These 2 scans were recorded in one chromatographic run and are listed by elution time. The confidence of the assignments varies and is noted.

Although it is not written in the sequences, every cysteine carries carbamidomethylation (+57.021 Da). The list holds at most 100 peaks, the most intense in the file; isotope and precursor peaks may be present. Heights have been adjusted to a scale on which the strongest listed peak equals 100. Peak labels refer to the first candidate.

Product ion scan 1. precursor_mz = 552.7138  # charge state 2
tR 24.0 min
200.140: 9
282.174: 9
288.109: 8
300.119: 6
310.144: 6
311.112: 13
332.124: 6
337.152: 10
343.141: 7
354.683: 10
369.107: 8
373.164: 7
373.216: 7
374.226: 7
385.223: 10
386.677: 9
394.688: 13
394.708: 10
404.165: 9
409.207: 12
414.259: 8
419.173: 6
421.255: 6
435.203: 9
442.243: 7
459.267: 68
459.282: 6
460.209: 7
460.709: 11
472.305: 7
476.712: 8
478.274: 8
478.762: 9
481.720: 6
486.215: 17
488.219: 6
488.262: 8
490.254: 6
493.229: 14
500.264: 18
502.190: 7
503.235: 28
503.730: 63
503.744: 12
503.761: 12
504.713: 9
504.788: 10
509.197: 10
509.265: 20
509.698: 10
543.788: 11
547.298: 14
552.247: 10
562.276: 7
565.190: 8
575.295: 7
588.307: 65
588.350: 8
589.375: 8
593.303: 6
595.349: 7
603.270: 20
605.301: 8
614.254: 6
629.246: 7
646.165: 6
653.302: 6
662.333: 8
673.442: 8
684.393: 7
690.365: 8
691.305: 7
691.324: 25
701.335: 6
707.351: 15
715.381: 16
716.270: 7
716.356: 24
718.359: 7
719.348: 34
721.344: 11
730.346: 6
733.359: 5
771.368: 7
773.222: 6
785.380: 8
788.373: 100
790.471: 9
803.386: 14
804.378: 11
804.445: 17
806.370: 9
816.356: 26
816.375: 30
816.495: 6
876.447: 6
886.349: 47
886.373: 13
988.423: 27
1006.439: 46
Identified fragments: y4 = 459.27, y5 = 588.31, y6 = 719.35, y7 = 886.35, y8 2+ = 509.20, b5 = 646.17, y3-NH3 = 385.22, y4-NH3 = 442.24, y6-H2O = 701.34, y7-H3PO4 = 788.37, y7-H3PO4 2+ = 394.69, y8-H3PO4 2+ = 460.21, precursor-H3PO4 2+ = 503.73, y8 2+ isotope = 509.70
Assignment: SMS[+79.9663]MEGNIR (secure)
Protein match: Partitioning defective 3 homolog B (PARD3B, Q8TEW8)

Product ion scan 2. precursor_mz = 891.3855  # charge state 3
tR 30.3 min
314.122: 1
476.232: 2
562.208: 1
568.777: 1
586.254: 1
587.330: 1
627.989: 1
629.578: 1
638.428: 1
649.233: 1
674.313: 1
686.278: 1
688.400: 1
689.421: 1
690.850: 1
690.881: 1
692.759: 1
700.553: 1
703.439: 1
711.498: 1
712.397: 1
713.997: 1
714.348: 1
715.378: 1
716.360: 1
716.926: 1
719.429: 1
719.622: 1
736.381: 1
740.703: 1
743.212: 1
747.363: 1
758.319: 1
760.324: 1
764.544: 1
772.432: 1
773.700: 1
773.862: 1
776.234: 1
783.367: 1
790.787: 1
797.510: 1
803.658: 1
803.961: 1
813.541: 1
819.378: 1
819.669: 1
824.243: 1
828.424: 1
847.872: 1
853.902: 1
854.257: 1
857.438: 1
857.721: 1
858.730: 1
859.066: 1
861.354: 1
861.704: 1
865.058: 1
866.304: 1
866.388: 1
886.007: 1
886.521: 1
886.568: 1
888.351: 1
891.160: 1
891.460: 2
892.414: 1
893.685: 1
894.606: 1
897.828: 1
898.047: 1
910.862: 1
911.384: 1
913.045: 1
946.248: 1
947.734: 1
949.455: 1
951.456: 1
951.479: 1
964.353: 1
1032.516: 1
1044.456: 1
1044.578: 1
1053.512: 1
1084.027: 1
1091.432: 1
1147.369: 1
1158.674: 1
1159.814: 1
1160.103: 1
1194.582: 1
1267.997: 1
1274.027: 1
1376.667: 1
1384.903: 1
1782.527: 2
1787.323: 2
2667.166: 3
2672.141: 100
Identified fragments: nothing assigned
Assignment: no confident match

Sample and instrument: The sample is from Homo sapiens. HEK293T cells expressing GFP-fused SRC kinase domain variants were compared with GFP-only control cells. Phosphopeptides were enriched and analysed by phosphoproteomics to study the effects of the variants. Experimental condition: strain: HEK293T; material: cell lysate; extract: TiO2 phosphopeptide enrichment. Proteolytic enzyme: trypsin.